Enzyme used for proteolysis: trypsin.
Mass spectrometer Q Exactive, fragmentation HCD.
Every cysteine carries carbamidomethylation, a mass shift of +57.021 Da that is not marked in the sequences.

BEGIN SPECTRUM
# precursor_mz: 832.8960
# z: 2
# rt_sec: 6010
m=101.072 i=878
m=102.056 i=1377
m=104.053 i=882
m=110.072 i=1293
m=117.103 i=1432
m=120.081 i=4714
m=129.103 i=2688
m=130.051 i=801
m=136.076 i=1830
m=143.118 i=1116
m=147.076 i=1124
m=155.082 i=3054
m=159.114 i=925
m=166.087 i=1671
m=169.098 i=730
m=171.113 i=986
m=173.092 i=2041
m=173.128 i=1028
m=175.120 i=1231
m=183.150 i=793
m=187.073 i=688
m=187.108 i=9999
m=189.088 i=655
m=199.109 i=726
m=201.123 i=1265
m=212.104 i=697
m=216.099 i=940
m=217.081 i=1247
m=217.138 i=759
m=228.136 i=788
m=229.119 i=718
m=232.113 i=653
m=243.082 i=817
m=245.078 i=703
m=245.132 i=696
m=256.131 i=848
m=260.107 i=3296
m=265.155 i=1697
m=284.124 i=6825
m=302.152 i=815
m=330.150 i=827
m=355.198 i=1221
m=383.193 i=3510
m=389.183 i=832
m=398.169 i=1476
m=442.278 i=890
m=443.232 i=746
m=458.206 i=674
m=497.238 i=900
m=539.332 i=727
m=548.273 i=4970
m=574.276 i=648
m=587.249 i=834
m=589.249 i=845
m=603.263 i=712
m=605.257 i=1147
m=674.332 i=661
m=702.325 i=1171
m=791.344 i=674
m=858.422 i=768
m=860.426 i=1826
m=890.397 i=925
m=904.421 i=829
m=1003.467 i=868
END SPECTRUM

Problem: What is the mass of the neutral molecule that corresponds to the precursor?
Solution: It is 1663.777 Da, since (m/z − 1.00728) × 2 gives that value.

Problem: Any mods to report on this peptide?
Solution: Negative.

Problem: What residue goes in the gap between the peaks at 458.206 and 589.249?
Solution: A difference of 131.043 is observed; it matches methionine (M), residue mass 131.040.

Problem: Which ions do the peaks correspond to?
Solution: 102.06 imm. E; 104.05 imm. M; 120.08 imm. F; 166.09 y(1); 232.11 a(2); 260.11 b(2); 265.16 y(2); 284.12 internal PGE; 302.15 internal LMG; 330.15 internal PTM; 383.19 internal PGEV; 398.17 internal NPGE; 443.23 internal PTML; 458.21 b(4); 548.27 y(5); 574.28 internal PTMLM; 589.25 b(5); 702.33 b(6); 890.40 b(8); 1003.47 b(9)

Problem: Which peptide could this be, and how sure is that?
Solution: VCPTMLMGLNPGEVF 99%

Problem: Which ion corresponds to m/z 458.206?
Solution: For m/z 458.206, the assignment is b(4): the first 4 residues (VCPT), charge 1+.

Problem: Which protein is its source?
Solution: carbonic anhydrase (AXG93_1865s1160, A0A176WG83), residues 189 to 203.